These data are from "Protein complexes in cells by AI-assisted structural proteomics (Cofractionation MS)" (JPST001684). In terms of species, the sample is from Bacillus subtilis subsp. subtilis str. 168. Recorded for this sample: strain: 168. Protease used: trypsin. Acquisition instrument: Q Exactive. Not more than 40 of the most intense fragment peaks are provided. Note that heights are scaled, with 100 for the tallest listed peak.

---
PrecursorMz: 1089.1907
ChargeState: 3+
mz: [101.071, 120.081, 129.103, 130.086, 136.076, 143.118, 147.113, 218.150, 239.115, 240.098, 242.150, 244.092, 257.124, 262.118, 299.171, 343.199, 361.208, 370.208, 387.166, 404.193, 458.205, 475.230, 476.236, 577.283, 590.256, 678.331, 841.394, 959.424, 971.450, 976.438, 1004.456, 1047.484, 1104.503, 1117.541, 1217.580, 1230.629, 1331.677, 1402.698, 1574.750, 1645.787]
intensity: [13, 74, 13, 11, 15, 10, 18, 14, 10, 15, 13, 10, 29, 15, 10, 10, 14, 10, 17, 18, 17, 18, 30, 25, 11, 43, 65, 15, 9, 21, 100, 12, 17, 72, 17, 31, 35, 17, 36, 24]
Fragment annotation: 147.113 (y1 +K), 218.150 (y2 +A), 361.208 (y3 +E(+14.02)), 476.236 (y4 +D), 577.283 (y5 +T), 678.331 (y6 +T), 841.394 (y7 +Y), 1004.456 (y8 +Y), 1117.541 (y9 +L), 1230.629 (y10 +L), 1331.677 (y11 +T), 1402.698 (y12 +A), 1574.750 (y14 +GD), 1645.787 (y15 +A), 404.193 (b4), 475.230 (b5 +A), 590.256 (b6 +D), 976.438 (b10), 1047.484 (b11 +A), 1104.503 (b12 +G), 1217.580 (b13 +I), 129.103 (y1-H2O), 130.086 (y1-NH3), 343.199 (y3-H2O), 387.166 (b4-NH3), 458.205 (b5-NH3), 242.150 (internal IQ), 244.092 (internal AGD), 257.124 (internal QQ), 262.118 (internal FN), 299.171 (internal GIQ), 370.208 (internal IQQ), 101.071 (Imm-Q), 120.081 (Imm-F), 136.076 (Imm-Y)
Rank 1: AAFNADTDGLAGIQQFAGDATLLYYTTDE(+14.02)AK (90%)
Chemical formula: C145H217N35O51
Theoretical neutral mass: 3264.5463 Da
Mass error: +1.2 ppm
Backbone bonds with an ion: 21 of 30
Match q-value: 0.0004
Organism: Bacillus subtilis
Order taken from the database: A1-N4, T7-L10, Q14-F16, G18-D19